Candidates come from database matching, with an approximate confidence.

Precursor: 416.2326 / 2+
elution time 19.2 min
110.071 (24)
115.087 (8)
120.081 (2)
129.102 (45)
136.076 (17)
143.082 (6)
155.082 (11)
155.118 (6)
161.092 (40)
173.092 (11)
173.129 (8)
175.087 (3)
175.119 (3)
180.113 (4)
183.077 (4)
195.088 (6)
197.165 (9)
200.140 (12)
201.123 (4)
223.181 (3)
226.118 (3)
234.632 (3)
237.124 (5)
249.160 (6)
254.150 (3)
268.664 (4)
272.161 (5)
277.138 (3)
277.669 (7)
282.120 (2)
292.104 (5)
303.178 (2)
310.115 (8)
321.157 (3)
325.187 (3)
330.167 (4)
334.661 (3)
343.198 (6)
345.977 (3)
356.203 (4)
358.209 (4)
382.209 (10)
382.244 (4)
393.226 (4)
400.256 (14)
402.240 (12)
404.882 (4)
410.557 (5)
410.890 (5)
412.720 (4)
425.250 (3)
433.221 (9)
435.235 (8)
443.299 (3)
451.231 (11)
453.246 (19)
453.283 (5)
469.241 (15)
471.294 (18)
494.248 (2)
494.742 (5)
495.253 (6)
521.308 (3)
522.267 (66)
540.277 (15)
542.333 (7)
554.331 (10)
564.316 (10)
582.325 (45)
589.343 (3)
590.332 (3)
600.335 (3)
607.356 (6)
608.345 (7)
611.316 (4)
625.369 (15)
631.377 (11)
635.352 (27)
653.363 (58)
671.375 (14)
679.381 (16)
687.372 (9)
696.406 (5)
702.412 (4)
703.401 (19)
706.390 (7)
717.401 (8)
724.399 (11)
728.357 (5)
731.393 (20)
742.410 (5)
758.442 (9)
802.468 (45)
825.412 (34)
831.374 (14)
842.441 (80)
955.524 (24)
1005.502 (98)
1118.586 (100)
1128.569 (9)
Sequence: EAAKSIAAA
Confidence: high
Modifications: none
Molecular formula: C35H62N10O13
Calculated monoisotopic mass: 830.4498 Da
Precursor mass error: +1.0 ppm
Explained intensity: 20%
Bonds covered: 5 of 8
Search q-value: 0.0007
Precursor neutral mass: 830.451 Da
Order taken from the database: A3-I6
Fragment ions: 143.082 y2-18; 161.092 y2; 173.092 a2; 183.077 b2-18; 272.161 y6-17^2; 343.198 y8-17^2; 382.209 b4-18; 469.241 b5-18; 542.333 y6-18; 582.325 b6-18; 600.335 b6; 631.377 y7; 653.363 b7-18; 671.375 b7; 702.412 y8; 724.399 b8-18; 742.410 b8

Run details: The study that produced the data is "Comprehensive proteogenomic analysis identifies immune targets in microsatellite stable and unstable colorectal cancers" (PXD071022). Species of origin: Homo sapiens. Experimental condition: material: primary tumor tissue (colon); clinical group: colorectal adenocarcinoma; extract: HLA class I peptides (W6/32 immunoprecipitation). No enzymatic digestion preceded the measurement of these peptides. The data come from Orbitrap Ascend.